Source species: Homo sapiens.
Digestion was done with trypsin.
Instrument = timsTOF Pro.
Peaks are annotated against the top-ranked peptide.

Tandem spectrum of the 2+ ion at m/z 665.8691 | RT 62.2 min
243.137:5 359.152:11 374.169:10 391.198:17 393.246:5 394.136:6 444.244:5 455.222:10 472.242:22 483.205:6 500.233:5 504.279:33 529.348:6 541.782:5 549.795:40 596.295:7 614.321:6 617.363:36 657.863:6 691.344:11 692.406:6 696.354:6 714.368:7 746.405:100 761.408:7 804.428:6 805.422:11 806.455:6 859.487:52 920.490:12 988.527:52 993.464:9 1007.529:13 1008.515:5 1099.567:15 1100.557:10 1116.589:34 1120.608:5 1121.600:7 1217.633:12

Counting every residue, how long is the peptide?
Number of residues: 11.

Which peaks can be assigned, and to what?
m/z 746.405: y6
m/z 859.487: y7
m/z 988.527: y8
m/z 549.795: y9-H2O^2+
m/z 617.363: y5
m/z 1116.589: y9
m/z 504.279: y4
m/z 472.242: b4
m/z 391.198: y3
m/z 1099.567: y9-NH3
m/z 1217.633: y10
m/z 374.169: y3-NH3
m/z 714.368: b6
m/z 696.354: b6-H2O
m/z 500.233: int. QELE
m/z 444.244: a4

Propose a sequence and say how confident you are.
LTQELEILTDR, 0.99